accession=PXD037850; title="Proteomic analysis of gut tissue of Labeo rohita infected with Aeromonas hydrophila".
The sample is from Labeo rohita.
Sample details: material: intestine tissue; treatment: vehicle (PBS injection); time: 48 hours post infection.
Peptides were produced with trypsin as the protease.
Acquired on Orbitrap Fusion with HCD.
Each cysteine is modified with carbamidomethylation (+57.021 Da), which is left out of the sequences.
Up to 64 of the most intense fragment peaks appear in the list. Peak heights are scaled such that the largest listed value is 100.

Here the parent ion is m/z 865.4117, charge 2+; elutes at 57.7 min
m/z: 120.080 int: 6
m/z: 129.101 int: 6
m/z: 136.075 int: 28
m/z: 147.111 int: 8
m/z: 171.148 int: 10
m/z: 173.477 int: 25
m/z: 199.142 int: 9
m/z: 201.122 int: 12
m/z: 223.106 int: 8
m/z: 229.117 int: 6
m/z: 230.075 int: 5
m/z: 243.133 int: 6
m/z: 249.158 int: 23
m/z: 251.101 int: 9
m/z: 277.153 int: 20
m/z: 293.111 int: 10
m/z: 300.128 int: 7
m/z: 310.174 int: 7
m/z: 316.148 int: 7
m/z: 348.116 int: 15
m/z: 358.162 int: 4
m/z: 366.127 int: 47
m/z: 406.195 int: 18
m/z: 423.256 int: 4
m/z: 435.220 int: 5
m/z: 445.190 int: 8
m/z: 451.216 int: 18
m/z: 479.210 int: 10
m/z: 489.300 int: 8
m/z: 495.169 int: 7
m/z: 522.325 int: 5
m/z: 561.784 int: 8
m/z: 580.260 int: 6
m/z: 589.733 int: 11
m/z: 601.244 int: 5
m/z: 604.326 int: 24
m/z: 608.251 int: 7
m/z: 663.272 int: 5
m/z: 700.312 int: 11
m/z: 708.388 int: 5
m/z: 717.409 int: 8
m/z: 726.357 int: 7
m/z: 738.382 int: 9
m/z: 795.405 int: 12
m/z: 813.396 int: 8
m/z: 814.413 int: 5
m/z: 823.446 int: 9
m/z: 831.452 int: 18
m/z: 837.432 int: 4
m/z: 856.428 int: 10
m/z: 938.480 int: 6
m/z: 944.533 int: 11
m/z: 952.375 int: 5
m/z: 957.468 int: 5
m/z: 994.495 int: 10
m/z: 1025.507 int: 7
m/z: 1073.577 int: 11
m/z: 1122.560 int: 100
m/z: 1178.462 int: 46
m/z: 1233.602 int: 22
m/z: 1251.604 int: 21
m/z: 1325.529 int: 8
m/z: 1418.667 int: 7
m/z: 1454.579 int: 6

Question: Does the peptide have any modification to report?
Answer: No, none to report.

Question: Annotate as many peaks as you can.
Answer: 147.111 -> y1 +K, 310.174 -> y2 +Y, 423.256 -> y3 +I, 522.325 -> y4 +V, 708.388 -> y6 +GE, 837.432 -> y7 +E, 938.480 -> y8 +T, 1025.507 -> y9 +S, 1122.560 -> y10 +P, 561.784 -> y10^2, 1251.604 -> y11 +E, 251.101 -> b2 +YS, 366.127 -> b3 +D, 479.210 -> b4 +I, 608.251 -> b5 +E, 129.101 -> y1-H2O, 1233.602 -> y11-H2O, 348.116 -> b3-H2O, 223.106 -> a2, 451.216 -> a4, 580.260 -> a5, 201.122 -> internal DI-CO, 229.117 -> internal DI, 243.133 -> internal IE, 316.148 -> internal SDI, 445.190 -> internal SDIE, 601.244 -> internal PSTEGE, 136.075 -> imm Y

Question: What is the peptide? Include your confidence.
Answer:
1) YSDIEPSTEGEVIYK: 99%
Another precursor seems to contribute: IYEFPETDDEEESK/2 at m/z 865.87, with 277.153 -> b2, 406.195 -> b3, 1178.462 -> y10, 1325.529 -> y11, 1454.579 -> y12